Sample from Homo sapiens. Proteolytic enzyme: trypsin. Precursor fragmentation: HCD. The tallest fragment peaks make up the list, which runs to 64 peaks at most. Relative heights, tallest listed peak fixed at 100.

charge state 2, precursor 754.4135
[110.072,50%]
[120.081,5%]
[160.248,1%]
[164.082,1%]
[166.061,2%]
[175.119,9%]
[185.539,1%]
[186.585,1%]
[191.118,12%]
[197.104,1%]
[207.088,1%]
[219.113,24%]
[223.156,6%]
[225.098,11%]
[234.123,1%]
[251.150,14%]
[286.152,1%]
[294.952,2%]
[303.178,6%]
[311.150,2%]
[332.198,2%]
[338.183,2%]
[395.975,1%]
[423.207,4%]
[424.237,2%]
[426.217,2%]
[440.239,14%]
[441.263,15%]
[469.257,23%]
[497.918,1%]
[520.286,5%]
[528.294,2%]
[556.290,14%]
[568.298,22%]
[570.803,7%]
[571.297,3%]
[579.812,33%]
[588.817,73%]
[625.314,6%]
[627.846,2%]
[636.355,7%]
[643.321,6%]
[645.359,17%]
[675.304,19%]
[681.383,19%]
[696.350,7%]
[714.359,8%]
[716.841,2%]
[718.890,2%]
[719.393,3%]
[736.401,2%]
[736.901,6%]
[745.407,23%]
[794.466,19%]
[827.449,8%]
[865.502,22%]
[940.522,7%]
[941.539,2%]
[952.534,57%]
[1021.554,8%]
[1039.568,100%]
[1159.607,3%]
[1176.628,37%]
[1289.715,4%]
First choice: AFIHSSALIQHQR - 99%
PTMs: none; Precursor mass error: +4.6 ppm; Share of listed intensity explained: 92%; Bond coverage: 12 of 12; Order not shown by the fragments: none
Annotation: imm(H) = 110.072; imm(F) = 120.081; y1 = 175.119; a2 = 191.118; int(HS-CO) = 197.104; int(HS-H2O) = 207.088; b2 = 219.113; int(IH-CO) = 223.156; int(HS) = 225.098; int(IH) = 251.150; y2-NH3 = 286.152; y2 = 303.178; b3 = 332.198; int(IHS) = 338.183; y3-NH3 = 423.207; y3 = 440.239; a4 = 441.263; b4 = 469.257; y9 2+ = 520.286; a5 = 528.294; b5 = 556.290; y4 = 568.298; y10-H2O 2+ = 579.812; y10 2+ = 588.817; b6-H2O = 625.314; y11-H2O 2+ = 636.355; b6 = 643.321; y11 2+ = 645.359; y5 = 681.383; b7-H2O = 696.350; b7 = 714.359; y12 2+ = 718.890; parent-H2O 2+ = 745.407; y6 = 794.466; b8 = 827.449; y7 = 865.502; b9 = 940.522; y8 = 952.534; y9-H2O = 1021.554; y9 = 1039.568; y10-NH3 = 1159.607; y10 = 1176.628; y11 = 1289.715